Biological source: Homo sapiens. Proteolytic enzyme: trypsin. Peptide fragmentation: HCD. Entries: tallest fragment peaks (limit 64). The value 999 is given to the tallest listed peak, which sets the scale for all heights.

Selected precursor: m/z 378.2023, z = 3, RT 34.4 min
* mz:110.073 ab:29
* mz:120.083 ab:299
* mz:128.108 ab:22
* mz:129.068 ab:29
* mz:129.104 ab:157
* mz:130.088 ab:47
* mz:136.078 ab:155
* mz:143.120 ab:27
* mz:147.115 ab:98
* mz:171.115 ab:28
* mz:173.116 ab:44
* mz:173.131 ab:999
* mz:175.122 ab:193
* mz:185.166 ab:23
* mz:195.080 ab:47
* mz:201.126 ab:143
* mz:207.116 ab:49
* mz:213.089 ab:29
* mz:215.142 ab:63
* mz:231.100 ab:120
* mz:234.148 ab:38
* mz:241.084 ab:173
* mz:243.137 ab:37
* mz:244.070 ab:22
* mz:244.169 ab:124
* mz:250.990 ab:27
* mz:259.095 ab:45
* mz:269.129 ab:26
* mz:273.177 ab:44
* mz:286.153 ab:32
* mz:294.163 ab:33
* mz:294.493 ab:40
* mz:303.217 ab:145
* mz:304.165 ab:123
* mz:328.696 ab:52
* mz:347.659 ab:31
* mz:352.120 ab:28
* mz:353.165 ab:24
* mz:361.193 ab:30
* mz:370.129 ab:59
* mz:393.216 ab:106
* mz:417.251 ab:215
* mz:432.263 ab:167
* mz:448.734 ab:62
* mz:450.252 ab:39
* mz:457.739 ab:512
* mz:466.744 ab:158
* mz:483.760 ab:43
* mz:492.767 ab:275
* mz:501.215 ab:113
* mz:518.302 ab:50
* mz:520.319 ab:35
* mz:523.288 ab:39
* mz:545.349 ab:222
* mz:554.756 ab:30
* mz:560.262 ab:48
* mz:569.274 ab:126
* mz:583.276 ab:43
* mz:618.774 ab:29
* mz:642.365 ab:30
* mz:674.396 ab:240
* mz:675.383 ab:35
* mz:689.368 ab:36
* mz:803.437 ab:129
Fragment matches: {"y1-H2O": 129.104, "y1-NH3": 130.088, "y1": 147.115, "a2": 173.131, "b2": 201.126, "LE-CO internal": 215.142, "EE-CO internal": 231.100, "EE-H2O internal": 241.084, "LE internal": 243.137, "EE internal": 259.095, "y4++": 273.177, "ER internal": 286.153, "y2": 303.217, "y5-H2O++": 328.696, "y6-H2O++": 393.216, "y3": 432.263, "y7-H2O++": 457.739, "y7++": 466.744, "y8++": 523.288, "y4": 545.349, "y5": 674.396, "y6": 803.437}
ID: SLEEELERK
Match probability: 99%
Chemical formula: C47H81N13O19 | Theoretical neutral mass: 1131.5772 Da | Bond coverage: 8 of 8